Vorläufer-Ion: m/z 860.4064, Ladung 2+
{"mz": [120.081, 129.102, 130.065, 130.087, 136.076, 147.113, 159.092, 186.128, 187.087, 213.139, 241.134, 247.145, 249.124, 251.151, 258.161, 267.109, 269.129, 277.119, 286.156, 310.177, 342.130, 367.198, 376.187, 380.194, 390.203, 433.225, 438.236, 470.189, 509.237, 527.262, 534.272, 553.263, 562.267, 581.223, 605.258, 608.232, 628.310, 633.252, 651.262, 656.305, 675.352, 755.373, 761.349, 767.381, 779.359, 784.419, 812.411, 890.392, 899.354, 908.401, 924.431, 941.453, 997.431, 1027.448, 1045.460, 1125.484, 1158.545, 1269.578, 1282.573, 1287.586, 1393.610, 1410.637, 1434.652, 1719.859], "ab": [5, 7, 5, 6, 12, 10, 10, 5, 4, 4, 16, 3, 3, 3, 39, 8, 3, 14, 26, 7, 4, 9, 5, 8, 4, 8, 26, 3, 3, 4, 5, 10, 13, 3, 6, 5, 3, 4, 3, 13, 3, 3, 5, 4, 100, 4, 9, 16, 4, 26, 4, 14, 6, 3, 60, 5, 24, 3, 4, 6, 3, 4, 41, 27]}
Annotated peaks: 120.081 = immonium F, 129.102 = y1-H2O, 130.087 = y1-NH3, 136.076 = immonium Y, 147.113 = y1, 159.092 = immonium W, 247.145 = internal VF, 249.124 = internal FE-CO, 251.151 = internal IH, 258.161 = a2, 267.109 = internal HE, 277.119 = internal FE, 286.156 = b2, 310.177 = y2, 342.130 = internal PED, 367.198 = y3, 376.187 = internal VFE, 380.194 = internal EIH, 390.203 = internal FEI, 433.225 = b3, 438.236 = y4, 470.189 = internal PEDAG, 509.237 = internal EIHE, 527.262 = internal FEIH, 534.272 = a4, 553.263 = y5, 562.267 = b4, 633.252 = internal PEDAGY, 675.352 = b5, 761.349 = y7-H2O, 779.359 = y7, 784.419 = a6, 812.411 = b6, 890.392 = y8-H2O, 908.401 = y8, 941.453 = b7, 1027.448 = y9-H2O, 1045.460 = y9, 1158.545 = y10, 1269.578 = y11-H2O, 1282.573 = b10, 1287.586 = y11, 1410.637 = b12, 1434.652 = y12
Candidates, best first:
1. WVFEIHEPEDAGYK [99%]
Calculated monoisotopic mass: 1718.7940 Da
Mass error: +2.4 ppm
Intensity explained: 82%
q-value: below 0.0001
Residues the ladder does not order: W1-V2, P8-E9

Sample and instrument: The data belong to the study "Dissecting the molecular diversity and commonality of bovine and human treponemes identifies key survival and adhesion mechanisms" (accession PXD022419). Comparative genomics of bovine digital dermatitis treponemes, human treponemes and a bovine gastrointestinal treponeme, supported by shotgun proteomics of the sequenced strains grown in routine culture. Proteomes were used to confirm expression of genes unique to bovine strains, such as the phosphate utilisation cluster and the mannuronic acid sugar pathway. The proteins were cleaved with trypsin. Source instrument: Q Exactive.